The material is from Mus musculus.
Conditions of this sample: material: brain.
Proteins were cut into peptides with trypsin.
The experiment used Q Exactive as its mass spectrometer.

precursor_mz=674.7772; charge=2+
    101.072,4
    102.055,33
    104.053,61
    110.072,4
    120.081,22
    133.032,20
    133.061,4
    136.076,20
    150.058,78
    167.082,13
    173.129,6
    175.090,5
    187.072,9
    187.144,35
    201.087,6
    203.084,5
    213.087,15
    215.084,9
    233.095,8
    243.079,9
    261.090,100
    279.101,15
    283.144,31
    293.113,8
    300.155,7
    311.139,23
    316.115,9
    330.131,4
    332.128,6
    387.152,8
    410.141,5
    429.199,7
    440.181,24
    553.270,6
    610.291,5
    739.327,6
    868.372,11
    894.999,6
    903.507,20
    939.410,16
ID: FYELGEEAMEM
Estimated confidence: 99%
Modifications: none
Chemical formula: C59H85N11O21S2
Calculated mass: 1347.5363 Da
Error: +2.6 ppm
Matched intensity: 78%
Cleavages seen: 9 of 10
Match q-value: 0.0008
From protein: Potassium voltage-gated channel subfamily A member 2 (Kcna2, P63141)
Residues whose order the peaks leave open: F1-Y2
Peak assignments: 102.055 (E immonium), 104.053 (M immonium), 120.081 (F immonium), 136.076 (Y immonium), 150.058 (y1), 175.090 (int AM-CO), 187.072 (int GE), 201.087 (int EA), 203.084 (int AM), 261.090 (y2-H2O), 279.101 (y2), 283.144 (a2), 293.113 (int YE), 300.155 (int ELG), 311.139 (b2), 316.115 (int GEE), 330.131 (int EEA), 332.128 (int EAM), 387.152 (int GEEA), 410.141 (y3), 429.199 (int ELGE), 440.181 (b3), 553.270 (b4), 610.291 (b5), 739.327 (b6), 868.372 (b7), 939.410 (b8)